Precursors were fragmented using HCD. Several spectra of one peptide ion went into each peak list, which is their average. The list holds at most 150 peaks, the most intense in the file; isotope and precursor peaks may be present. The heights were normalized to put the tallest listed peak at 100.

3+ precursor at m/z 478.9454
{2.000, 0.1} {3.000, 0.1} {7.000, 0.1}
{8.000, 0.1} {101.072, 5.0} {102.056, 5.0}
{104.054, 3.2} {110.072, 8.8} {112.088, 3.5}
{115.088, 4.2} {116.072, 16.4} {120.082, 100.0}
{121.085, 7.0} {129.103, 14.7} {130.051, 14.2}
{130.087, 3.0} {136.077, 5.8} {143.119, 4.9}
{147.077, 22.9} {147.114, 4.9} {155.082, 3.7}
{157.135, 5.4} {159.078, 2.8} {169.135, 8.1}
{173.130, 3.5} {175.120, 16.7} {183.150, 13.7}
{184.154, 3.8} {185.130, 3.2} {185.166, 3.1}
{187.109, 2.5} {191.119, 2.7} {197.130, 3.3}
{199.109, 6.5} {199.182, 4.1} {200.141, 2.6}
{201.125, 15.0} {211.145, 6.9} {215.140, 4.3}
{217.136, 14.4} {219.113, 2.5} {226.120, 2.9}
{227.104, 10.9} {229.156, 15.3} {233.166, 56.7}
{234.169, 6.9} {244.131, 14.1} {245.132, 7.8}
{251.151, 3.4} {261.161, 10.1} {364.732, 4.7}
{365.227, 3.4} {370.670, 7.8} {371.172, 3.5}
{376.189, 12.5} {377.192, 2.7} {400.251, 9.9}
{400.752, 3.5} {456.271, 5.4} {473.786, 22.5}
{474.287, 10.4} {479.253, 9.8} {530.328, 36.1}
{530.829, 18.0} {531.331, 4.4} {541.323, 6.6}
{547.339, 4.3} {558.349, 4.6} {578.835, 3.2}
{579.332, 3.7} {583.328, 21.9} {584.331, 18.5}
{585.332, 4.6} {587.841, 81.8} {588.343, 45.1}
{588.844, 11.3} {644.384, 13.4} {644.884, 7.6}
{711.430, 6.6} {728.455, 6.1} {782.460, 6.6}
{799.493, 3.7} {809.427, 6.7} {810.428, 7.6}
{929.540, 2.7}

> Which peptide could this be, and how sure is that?
FIDLFAGIGGIRR
Posterior probability: 0.99

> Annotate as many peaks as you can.
112.088 imm. R-NH3 | 120.082 imm. F | 121.085 imm. F M+1 | 175.120 y1 | 191.119 int FA-CO | 219.113 int FA | 233.166 a2 | 234.169 a2 M+1 | 261.161 b2 | 364.732 y7 2+ | 365.227 y7 2+ M+1 | 376.189 b3 | 377.192 b3 M+1 | 400.251 y8 2+ | 400.752 y8 2+ M+1 | 473.786 y9 2+ | 474.287 y9 2+ M+1 | 530.328 y10 2+ | 530.829 y10 2+ M+1 | 531.331 y10 2+ M+2 | 541.323 y5-NH3 | 558.349 y5 | 578.835 y11-H2O 2+ | 579.332 y11-NH3 2+ | 587.841 y11 2+ | 588.343 y11 2+ M+1 | 588.844 y11 2+ M+2 | 644.384 y12 2+ | 644.884 y12 2+ M+1 | 711.430 y7-NH3 | 728.455 y7 | 782.460 y8-NH3 | 799.493 y8 | 929.540 y9-NH3

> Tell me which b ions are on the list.
b2 and b3.

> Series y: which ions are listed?
y1, y5, y7, y8, y9, y10, y11 and y12.

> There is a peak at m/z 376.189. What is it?
At m/z 376.189: b3, corresponding to the first 3 residues (FID), charge 1+.